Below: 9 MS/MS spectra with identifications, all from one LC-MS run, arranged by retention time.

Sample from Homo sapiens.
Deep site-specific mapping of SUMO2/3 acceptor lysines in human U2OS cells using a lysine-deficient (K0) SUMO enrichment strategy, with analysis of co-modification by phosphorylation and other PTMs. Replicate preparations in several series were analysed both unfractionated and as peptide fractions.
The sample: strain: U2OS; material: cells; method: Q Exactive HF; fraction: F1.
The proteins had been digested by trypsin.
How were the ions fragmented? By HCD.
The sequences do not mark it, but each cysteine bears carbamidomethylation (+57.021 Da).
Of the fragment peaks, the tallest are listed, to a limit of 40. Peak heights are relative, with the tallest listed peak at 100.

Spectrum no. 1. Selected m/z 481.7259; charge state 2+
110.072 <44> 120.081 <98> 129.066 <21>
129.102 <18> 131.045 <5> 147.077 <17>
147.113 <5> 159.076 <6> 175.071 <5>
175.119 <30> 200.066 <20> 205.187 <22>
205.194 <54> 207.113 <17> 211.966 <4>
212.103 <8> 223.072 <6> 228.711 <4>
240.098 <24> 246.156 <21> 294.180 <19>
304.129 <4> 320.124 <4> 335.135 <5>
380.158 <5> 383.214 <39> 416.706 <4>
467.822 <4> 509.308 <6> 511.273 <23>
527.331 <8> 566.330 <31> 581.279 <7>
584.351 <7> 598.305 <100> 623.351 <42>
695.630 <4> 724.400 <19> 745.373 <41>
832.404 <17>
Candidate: [Carbamyl]-SSFSQHAR
Assignment confidence: 0.99
Modified residues: carbamylation on the N-terminus; Neutral mass: 961.437 Da
Assignments:
imm H: 110.072
imm F: 120.081
b1: 131.045
y1: 175.119
b2-H2O: 200.066
y2: 246.156
y3: 383.214
y7(2+): 416.706
y4: 511.273
y5-NH3: 581.279
y5: 598.305
y6: 745.373
y7: 832.404

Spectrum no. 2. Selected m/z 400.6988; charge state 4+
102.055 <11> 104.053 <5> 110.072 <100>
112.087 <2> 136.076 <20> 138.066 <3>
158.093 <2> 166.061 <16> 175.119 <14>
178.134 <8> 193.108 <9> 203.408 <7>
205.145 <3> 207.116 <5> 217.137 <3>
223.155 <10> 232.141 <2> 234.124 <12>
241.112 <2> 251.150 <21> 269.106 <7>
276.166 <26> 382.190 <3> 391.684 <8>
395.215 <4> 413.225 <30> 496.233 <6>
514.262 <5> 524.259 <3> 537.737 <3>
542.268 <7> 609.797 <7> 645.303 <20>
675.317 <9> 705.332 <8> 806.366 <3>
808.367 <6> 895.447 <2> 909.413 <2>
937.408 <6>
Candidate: LHMLREDYEHTR
Assignment confidence: 0.99
Modified residues: none; Neutral mass: 1598.766 Da
Assignments:
imm E: 102.055
imm M: 104.053
imm H: 110.072
imm R-NH3: 112.087
imm Y: 136.076
y1-NH3: 158.093
y1: 175.119
y3(2+): 207.116
a2: 223.155
int HM-CO: 241.112
b2: 251.150
int HM: 269.106
y2: 276.166
b3: 382.190
y3-H2O: 395.215
y3: 413.225
y11(3+): 496.233
int LRED: 514.262
y4-H2O: 524.259
y4: 542.268
y9(2+): 609.797
y10(2+): 675.317
y5: 705.332
b7: 895.447

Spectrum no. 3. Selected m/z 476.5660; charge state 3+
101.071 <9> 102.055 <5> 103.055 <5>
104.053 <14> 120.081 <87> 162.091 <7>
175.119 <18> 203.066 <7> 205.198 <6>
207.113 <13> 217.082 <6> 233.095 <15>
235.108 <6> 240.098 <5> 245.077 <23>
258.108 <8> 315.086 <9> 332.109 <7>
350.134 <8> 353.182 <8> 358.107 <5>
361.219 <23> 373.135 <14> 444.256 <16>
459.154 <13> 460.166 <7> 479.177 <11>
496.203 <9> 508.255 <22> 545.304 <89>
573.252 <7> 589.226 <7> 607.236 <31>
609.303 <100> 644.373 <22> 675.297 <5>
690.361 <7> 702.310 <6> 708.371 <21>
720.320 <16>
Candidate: FSDEQLVTM[Oxidation]SVR
Assignment confidence: 0.99
Modified residues: oxidation on M9; Neutral mass: 1426.676 Da
Assignments:
imm Q: 101.071
imm E: 102.055
imm M: 104.053
imm F: 120.081
y1: 175.119
int SD: 203.066
a2: 207.113
int DE-CO: 217.082
b2: 235.108
int EQ-H2O: 240.098
int DE: 245.077
int EQ: 258.108
int SDE: 332.109
b3: 350.134
y3: 361.219
int DEQ: 373.135
y4-CH4SO: 444.256
int SDEQ: 460.166
b4: 479.177
y4: 508.255
y5-CH4SO: 545.304
b5-H2O: 589.226
b5: 607.236
y5: 609.303
y6-CH4SO: 644.373
y6-H2O: 690.361
b6-H2O: 702.310
y6: 708.371
b6: 720.320

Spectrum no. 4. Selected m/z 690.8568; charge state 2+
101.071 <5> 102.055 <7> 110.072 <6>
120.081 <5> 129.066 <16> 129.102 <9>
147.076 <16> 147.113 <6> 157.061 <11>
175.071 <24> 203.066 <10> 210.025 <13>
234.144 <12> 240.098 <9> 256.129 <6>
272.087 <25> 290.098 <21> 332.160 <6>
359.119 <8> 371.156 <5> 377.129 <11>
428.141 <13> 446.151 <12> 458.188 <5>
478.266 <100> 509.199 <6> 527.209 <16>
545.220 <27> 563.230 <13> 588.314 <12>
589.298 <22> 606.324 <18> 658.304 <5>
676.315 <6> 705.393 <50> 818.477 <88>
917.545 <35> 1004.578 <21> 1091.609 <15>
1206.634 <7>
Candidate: SSDSSVIVQPFSK
Assignment confidence: 0.99
Modified residues: none; Neutral mass: 1379.699 Da
Assignments:
imm Q: 101.071
imm F: 120.081
y1-H2O: 129.102
a2: 147.076
y1: 147.113
b2-H2O: 157.061
b2: 175.071
int SD: 203.066
y2: 234.144
b3-H2O: 272.087
b3: 290.098
int PFS: 332.160
b4-H2O: 359.119
b4: 377.129
b5-H2O: 446.151
y4: 478.266
b6-H2O: 545.220
b6: 563.230
y5-H2O: 588.314
y5-NH3: 589.298
y5: 606.324
b7-H2O: 658.304
b7: 676.315
y6: 705.393
y7: 818.477
y8: 917.545
y9: 1004.578
y10: 1091.609
y11: 1206.634

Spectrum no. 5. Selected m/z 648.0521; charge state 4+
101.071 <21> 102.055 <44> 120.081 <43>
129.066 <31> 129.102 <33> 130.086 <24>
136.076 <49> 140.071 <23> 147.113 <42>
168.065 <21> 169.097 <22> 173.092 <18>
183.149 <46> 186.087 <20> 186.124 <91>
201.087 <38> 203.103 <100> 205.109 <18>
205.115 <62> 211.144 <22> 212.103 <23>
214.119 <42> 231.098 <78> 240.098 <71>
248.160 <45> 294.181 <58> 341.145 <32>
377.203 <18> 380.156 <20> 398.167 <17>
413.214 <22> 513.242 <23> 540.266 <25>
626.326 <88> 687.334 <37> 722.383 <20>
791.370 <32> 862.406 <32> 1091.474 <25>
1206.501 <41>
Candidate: NVNANLLAEAGTSQDGGDAGTSHDFK
Assignment confidence: 0.90
Modified residues: none; Neutral mass: 2588.179 Da
Assignments:
imm Q: 101.071
imm E: 102.055
imm F: 120.081
y1-H2O: 129.102
y1-NH3: 130.086
y1: 147.113
a2: 186.124
y3(2+): 205.109
b2: 214.119
y2: 294.181
int NANL: 413.214
b5: 513.242
b6: 626.326
b7-NH3: 722.383
y7: 791.370
y8: 862.406
y11: 1091.474
y12: 1206.501

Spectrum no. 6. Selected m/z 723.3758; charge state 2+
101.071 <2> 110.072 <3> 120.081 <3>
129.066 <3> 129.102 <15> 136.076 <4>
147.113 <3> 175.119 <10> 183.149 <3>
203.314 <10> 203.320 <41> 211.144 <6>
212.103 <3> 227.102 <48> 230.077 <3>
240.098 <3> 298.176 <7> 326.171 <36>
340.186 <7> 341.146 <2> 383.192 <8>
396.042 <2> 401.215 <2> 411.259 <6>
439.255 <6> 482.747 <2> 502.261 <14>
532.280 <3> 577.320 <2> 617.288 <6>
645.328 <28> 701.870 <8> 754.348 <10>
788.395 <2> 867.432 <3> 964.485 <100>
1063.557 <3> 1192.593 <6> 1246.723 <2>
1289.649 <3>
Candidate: [Carbamyl]-IPEVPLHDTPER
Assignment confidence: 0.99
Modified residues: carbamylation on the N-terminus; Neutral mass: 1444.737 Da
Assignments:
imm H: 110.072
a1: 129.102
y1: 175.119
int PL-CO: 183.149
int PL: 211.144
int PE: 227.102
int PEV: 326.171
b3: 383.192
y3: 401.215
int EVPL: 439.255
y8(2+): 482.747
y4: 502.261
y9(2+): 532.280
y5: 617.288
y11(2+): 645.328
y6: 754.348
y7: 867.432
y8: 964.485
y9: 1063.557
y10: 1192.593
y11: 1289.649

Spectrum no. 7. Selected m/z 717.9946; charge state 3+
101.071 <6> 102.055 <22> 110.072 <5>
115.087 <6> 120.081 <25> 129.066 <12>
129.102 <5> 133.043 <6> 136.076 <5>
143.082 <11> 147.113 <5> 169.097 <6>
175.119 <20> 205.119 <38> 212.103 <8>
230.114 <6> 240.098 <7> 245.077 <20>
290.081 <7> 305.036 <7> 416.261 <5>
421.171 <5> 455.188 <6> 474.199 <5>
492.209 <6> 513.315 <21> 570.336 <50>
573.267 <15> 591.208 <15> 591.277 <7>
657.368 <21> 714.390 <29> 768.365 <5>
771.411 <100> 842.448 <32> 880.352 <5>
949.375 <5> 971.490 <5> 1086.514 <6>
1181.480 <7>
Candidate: AASFDVCESVDEAGGSGPAGLR
Assignment confidence: 0.99
Modified residues: only the fixed ones; Neutral mass: 2150.962 Da
Assignments:
int AG-CO: 101.071
imm E: 102.055
a2: 115.087
imm F: 120.081
int AG: 129.066
imm C(cam): 133.043
b2: 143.082
int PA: 169.097
y1: 175.119
b3-H2O: 212.103
b3: 230.114
int DE: 245.077
int CE: 290.081
y4: 416.261
int ASFD: 421.171
b5-H2O: 474.199
b5: 492.209
y5: 513.315
y6: 570.336
b6-H2O: 573.267
b6: 591.277
y7: 657.368
y8: 714.390
y9: 771.411
y10: 842.448
b8: 880.352
b9-H2O: 949.375
y11: 971.490
y12: 1086.514
b11: 1181.480

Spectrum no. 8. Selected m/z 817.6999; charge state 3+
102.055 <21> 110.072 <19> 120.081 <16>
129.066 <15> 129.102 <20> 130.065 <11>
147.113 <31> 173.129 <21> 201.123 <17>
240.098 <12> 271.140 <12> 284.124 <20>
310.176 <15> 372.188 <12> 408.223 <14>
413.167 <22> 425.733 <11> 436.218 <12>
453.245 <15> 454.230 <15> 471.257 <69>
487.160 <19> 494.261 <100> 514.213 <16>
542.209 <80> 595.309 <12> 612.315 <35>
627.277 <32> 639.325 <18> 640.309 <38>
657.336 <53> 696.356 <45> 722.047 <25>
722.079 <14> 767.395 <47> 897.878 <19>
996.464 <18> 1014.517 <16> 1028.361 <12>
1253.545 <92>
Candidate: SLGNVWPGEEEPCNDATTPSYK
Assignment confidence: 0.99
Modified residues: only the fixed ones; Neutral mass: 2450.078 Da
Assignments:
imm E: 102.055
y1-H2O: 129.102
y1: 147.113
a2: 173.129
b2: 201.123
int GNV: 271.140
int PGE: 284.124
y2: 310.176
b4: 372.188
int PGEE: 413.167
b5-H2O: 453.245
b5-NH3: 454.230
b5: 471.257
int PCND: 487.160
y4: 494.261
int PGEEE: 542.209
y5: 595.309
y11(2+): 627.277
b6-H2O: 639.325
b6-NH3: 640.309
b6: 657.336
y6: 696.356
y7: 767.395
y16(2+): 897.878
y9: 996.464
y11: 1253.545

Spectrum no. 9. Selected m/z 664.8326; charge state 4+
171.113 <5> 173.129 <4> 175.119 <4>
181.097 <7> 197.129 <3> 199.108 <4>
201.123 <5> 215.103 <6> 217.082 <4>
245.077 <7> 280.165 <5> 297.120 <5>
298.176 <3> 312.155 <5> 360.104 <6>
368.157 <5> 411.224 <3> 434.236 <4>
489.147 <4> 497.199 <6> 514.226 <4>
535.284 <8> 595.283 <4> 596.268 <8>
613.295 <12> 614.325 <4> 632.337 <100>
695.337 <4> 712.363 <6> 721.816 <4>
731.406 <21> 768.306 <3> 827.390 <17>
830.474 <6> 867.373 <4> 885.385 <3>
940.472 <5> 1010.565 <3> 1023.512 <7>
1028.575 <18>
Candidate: QNAAEVVDLTVDEDEPTVVPTTSAR
Assignment confidence: 0.99
Modified residues: none; Neutral mass: 2655.301 Da
Assignments:
int PT-CO: 171.113
int TV-CO: 173.129
y1: 175.119
int PT-H2O: 181.097
int VP: 197.129
int PT: 199.108
int TV: 201.123
int VD: 215.103
int DE-CO: 217.082
int DE: 245.077
int PTV-H2O: 280.165
b3-NH3: 297.120
int PTV: 298.176
int DED: 360.104
b4-NH3: 368.157
y4: 434.236
int DEDE: 489.147
b5-NH3: 497.199
b5: 514.226
y5: 535.284
b6-H2O: 595.283
b6-NH3: 596.268
b6: 613.295
y6-H2O: 614.325
y6: 632.337
b7-NH3: 695.337
b7: 712.363
y7: 731.406
b8: 827.390
y8: 830.474
b9: 940.472
y10-H2O: 1010.565
b10-H2O: 1023.512
y10: 1028.575